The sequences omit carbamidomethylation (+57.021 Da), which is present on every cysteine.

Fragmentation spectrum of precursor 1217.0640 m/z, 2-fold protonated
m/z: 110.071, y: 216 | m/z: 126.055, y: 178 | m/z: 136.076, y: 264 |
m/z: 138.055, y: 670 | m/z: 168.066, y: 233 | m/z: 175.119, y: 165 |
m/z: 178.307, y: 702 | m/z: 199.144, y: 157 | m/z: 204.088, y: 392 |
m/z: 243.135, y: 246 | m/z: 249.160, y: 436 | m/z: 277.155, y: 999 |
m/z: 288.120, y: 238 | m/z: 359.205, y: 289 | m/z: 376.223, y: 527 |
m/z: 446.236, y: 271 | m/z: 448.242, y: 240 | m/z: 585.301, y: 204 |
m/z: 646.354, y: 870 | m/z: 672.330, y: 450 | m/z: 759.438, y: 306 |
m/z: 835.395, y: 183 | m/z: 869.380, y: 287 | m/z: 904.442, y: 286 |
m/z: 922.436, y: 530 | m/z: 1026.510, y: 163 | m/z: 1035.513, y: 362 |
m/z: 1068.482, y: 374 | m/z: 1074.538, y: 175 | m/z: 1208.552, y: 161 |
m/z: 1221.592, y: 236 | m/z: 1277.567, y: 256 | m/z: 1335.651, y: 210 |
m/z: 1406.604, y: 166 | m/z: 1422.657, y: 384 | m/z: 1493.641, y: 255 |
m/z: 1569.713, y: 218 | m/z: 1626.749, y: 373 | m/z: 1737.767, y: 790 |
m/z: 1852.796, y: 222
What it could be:
  LETGEYNGFSNWISYSHTEAK, probability 90%
PTMs: none
Elemental formula: C109H153N27O37
Precursor error: +8.8 ppm
Bonds covered: 12 of 20
Observed mass: 2432.113 Da
Peaks accounted for: y(4) at 448.24; y(5) at 585.30; y(6) at 672.33; y(7) at 835.40; y(8) at 922.44; y(9) at 1035.51; y(10) at 1221.59; y(11) at 1335.65; y(12) at 1422.66; y(13) at 1569.71; y(14) at 1626.75; b(2) at 243.14; p-NH3 2+ at 1208.55; internal ETG at 288.12; imm H at 110.07; imm Y at 136.08

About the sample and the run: Proteins were proteolysed with trypsin. These are HCD spectra acquired on Orbitrap Fusion Lumos.